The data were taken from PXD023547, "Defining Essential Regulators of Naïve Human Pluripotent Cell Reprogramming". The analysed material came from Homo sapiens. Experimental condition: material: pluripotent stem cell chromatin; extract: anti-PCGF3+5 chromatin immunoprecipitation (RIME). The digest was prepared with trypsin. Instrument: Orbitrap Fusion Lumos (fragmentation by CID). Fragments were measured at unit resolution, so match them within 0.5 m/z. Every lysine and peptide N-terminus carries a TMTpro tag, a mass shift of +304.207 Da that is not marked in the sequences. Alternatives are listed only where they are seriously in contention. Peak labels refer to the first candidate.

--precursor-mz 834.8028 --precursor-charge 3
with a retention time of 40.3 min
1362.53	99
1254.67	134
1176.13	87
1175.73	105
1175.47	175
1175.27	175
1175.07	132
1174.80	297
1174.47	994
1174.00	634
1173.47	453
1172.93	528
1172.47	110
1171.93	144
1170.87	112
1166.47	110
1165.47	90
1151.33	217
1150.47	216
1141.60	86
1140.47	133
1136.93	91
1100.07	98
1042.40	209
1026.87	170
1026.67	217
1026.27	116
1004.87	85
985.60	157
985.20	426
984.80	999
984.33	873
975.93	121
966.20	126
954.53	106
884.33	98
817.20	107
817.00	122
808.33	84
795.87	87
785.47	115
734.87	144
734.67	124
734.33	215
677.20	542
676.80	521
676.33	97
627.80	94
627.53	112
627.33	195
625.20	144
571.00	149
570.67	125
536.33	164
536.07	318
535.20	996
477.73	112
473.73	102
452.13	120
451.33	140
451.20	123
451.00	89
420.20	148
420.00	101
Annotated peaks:
y1 451.33
y3 954.53
y5++ 571.00
y6++ 627.53
y7++ 677.20
y8++ 734.33
y9++ 785.47
y13++ 984.80
y14++ 1042.40
b1 420.20
b2 535.20
b8 1150.47
b9++ 625.20
b10 1362.53
b14++ 1026.67
b2 iso1 536.07
Likeliest peptide: DDPSQSTN(deam)VLGEAKK
Estimated probability: 0.95
Mods: deamidation on N8 | Monoisotopic mass: 2501.3795 Da | Mass error: +2.8 ppm | Intensity explained: 33% | Cleavages seen: 9 of 14 | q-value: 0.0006 | Organism: Staphylococcus aureus | Observed mass: 2501.387 Da | Stretches of unproven order: P3-S6, G11-E12, A13-K14